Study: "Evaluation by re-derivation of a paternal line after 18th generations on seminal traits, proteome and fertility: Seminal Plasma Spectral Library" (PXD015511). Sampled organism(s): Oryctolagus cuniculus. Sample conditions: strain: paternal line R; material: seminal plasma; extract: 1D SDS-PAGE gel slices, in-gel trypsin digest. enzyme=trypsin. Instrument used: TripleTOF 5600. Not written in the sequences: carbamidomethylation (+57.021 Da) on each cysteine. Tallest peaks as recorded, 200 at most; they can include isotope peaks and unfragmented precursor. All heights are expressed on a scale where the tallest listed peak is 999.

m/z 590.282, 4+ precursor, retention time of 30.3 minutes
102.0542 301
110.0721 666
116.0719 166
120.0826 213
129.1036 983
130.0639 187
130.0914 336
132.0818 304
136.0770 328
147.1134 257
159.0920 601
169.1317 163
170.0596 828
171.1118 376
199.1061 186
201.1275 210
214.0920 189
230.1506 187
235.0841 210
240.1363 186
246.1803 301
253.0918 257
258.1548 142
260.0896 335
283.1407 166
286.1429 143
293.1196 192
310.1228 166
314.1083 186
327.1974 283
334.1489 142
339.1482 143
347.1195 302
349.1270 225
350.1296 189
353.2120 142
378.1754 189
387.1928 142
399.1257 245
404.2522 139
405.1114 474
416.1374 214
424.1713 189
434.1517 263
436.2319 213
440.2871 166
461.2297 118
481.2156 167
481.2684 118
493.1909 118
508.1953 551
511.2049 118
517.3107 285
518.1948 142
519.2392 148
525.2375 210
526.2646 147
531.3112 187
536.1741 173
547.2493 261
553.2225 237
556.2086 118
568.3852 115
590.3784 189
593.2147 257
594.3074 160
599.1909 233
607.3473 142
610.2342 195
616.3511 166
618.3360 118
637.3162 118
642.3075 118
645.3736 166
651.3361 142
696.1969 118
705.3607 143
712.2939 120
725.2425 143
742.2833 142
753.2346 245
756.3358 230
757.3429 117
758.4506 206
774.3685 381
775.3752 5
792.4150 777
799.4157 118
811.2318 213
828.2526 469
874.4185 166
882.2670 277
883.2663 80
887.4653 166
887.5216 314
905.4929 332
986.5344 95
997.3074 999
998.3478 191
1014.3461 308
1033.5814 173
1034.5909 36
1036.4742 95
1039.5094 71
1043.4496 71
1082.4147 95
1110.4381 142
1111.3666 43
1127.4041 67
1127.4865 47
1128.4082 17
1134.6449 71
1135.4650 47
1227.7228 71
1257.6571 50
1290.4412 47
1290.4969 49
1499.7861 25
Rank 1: WNDHGCEDLPTKLSSSGDLVK 99%
Modified residues: only the fixed ones | Molecular formula: C100H156N28O36S | Explained intensity: 36% | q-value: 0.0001 | From protein: Polymeric immunoglobulin receptor (PIGR, P01832) | Neutral mass: 2357.099 Da
Assigned peaks: b8-NH3 = 997.3074; y1-H2O = 129.1036; y8 = 792.4150; H immonium = 110.0721; W immonium = 159.0920; SGD internal = 260.0896; y9 = 905.4929; b8 = 1014.3461; SSGD internal = 347.1195; E immonium = 102.0542; y2 = 246.1803; b7-NH3 = 882.2670; b5-NH3 = 593.2147; y1 = 147.1134; b6-NH3 = 753.2346; b3-NH3 = 399.1257; b4 = 553.2225; b5 = 610.2342; y5 = 531.3112; y10 = 1033.5814; y12 2+ = 616.3511; LPTK internal = 440.2871; y9-H2O = 887.4653; CEDL internal = 518.1948; y12-H2O 2+ = 607.3473; y6 = 618.3360; b7-NH3 iso1 = 883.2663; y11 = 1134.6449; b9 = 1127.4041; y10 iso1 = 1034.5909; b9 iso1 = 1128.4082